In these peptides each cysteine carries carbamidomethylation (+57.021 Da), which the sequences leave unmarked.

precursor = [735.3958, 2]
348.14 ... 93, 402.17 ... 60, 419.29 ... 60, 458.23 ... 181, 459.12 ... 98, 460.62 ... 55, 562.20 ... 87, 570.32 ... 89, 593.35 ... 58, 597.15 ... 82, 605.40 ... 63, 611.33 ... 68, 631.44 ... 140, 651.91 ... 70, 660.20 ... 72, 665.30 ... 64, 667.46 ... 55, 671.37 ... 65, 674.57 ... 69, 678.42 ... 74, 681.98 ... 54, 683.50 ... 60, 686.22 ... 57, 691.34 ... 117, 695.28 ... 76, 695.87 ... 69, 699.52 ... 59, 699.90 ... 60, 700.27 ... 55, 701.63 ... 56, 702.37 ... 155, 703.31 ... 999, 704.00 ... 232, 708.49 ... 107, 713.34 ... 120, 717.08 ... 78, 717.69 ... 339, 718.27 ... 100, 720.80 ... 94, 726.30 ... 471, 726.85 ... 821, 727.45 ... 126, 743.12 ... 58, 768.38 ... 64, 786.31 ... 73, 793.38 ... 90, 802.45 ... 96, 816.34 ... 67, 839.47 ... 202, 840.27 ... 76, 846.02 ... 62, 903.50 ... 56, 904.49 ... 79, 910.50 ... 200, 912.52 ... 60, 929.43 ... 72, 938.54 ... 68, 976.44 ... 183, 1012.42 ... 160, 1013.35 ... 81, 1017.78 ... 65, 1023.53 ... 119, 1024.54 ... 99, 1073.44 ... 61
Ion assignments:
- 348.14: b3
- 402.17: y3-H2O
- 419.29: a4
- 631.44: b6 or y5
- 702.37: y6
- 726.85: precursor-H2O^2
- 768.38: b7
- 839.47: y7 or b8
- 910.50: y8
- 1023.53: y9
Call: LYAVLAHAPNLCK - 0.99
Mods: only the fixed ones
Chemical formula: C67H108N18O17S
Calculated monoisotopic mass: 1468.7861 Da
Mass error: -6.1 ppm
Bonds covered: 4 of 12
Protein match: Rab GDP dissociation inhibitor (AB1Y20_003888, A0AB34J913)
Position in protein: 352-364
Organism: Prymnesium parvum
Neutral mass: 1468.777 Da
Residues whose order the peaks leave open: L1-A3, A6-H7, A8-K13

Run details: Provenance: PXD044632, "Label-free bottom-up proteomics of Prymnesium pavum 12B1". The sample was prepared from Prymnesium parvum. Sample conditions: strain: 12B1; material: lyophilized cell pellet; extract: tryptic peptides (urea/SDS lysate). enzyme=trypsin. Acquisition details: instrument Orbitrap Fusion, fragmentation CID. Low-resolution MS/MS; allow 0.5 m/z on fragment masses.